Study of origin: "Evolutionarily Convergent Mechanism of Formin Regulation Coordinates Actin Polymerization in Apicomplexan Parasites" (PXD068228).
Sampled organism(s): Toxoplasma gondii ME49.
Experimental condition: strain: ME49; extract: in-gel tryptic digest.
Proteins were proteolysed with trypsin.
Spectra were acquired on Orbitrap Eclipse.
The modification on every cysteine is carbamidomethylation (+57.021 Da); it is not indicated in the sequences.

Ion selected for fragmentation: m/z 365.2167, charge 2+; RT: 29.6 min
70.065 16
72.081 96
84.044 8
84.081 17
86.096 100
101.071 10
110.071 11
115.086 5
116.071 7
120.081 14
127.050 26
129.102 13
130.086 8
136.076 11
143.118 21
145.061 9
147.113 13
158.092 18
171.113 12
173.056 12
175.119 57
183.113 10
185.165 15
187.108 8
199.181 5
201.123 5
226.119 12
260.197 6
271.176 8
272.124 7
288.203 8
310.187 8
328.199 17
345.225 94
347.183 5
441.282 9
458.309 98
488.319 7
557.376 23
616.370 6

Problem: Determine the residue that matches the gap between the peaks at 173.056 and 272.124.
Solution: The separation is 99.068, consistent with valine (V) at residue mass 99.068.

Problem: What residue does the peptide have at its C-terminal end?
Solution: R = arginine.

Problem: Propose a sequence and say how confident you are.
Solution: GDVIGIR
How sure: confident, 99%

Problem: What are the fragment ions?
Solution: 86.10: immonium L/I; 458.31: y4; 72.08: immonium V; 345.23: y3; 175.12: y1; 557.38: y5; 143.12: int(IG-CO); 158.09: y1-NH3; 328.20: y3-NH3; 171.11: int(IG); 173.06: b2; 145.06: a2; 441.28: y4-NH3; 288.20: y2; 271.18: y2-NH3; 272.12: b3